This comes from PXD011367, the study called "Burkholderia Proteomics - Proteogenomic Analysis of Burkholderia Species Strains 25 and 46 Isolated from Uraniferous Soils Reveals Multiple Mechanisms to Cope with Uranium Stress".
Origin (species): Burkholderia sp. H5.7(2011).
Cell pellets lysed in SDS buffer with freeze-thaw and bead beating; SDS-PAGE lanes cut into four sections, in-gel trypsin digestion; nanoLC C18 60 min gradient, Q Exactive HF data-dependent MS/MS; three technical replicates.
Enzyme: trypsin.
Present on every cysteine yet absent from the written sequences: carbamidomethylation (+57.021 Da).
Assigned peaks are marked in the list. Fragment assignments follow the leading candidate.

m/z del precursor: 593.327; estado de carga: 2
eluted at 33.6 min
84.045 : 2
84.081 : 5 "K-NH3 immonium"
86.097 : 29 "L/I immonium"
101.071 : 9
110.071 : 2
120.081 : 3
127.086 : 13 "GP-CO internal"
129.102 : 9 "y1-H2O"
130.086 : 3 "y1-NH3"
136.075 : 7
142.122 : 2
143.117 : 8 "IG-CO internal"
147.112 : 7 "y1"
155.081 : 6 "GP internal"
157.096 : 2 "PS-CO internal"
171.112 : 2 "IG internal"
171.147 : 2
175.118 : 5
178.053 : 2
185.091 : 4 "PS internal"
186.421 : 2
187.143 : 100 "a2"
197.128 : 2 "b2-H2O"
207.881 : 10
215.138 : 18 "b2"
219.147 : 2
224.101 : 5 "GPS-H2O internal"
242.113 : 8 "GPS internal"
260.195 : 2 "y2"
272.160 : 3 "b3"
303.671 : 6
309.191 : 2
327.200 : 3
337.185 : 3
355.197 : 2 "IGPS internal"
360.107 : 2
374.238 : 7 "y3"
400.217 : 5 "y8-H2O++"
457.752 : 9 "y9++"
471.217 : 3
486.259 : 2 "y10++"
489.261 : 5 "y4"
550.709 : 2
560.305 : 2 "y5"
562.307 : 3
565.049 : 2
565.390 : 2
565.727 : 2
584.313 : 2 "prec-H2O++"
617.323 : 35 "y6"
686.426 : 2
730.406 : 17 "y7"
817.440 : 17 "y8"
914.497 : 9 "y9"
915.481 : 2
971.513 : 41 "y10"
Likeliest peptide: TIGPSLGADNIK
Posterior probability: 0.99
Runners-up: n/a
Modifications: none
Elemental formula: C51H88N14O18
Share of listed intensity explained: 83%
Precursor neutral mass: 1184.639 Da
Order taken from the database: T1-I2